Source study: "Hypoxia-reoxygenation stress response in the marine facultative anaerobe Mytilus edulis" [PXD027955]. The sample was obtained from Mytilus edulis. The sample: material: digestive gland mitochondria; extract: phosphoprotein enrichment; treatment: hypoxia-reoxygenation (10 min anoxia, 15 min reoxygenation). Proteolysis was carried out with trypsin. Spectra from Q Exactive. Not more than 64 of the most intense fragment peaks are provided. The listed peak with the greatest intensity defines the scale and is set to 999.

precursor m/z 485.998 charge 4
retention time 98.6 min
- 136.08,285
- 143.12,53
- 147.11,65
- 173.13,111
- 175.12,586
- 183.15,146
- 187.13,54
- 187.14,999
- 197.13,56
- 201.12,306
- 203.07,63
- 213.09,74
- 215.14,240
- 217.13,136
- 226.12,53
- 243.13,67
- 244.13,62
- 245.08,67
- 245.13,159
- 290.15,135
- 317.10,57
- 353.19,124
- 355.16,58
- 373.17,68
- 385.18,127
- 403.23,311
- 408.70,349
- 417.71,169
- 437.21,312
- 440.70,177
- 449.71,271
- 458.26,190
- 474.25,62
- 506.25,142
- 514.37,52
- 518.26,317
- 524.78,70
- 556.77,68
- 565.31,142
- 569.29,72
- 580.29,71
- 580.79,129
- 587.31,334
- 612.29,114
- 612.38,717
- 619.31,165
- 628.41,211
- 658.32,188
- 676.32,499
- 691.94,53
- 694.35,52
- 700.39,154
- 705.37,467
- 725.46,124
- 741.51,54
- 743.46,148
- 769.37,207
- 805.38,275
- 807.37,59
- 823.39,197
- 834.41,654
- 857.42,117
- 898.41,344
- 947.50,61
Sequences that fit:
* TLKDELETIEGM(+15.99)KFDR, 99%
Elemental formula: C83H137N21O30S
Calculated monoisotopic mass: 1939.9561 Da
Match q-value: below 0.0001
Protein match: Heat shock protein 60 (MEDL_10529, A0A8S3QF81)
Position in protein: 229-244
Protein's organism: Mytilus edulis
Observed mass: 1939.963 Da
Order not shown by the fragments: T1-L2, K3-D4, G11-M12
What each peak is:
m/z 175.12: y1
m/z 187.14: a2
m/z 197.13: b2-H2O
m/z 215.14: b2
m/z 290.15: y2
m/z 353.19: y6-CH4SO^2
m/z 355.16: int KDE-H2O
m/z 373.17: int KDE
m/z 385.18: y6^2
m/z 417.71: y7-CH4SO^2
m/z 437.21: y3
m/z 440.70: y7-H2O^2
m/z 449.71: y7^2
m/z 458.26: b4
m/z 474.25: y8-CH4SO^2
m/z 506.25: y8^2
m/z 524.78: y9-CH4SO^2
m/z 556.77: y9^2
m/z 565.31: y4
m/z 569.29: b5-H2O
m/z 587.31: b5
m/z 612.29: y10-H2O^2
m/z 700.39: b6
m/z 705.37: y6-CH4SO
m/z 769.37: y6
m/z 834.41: y7-CH4SO
m/z 898.41: y7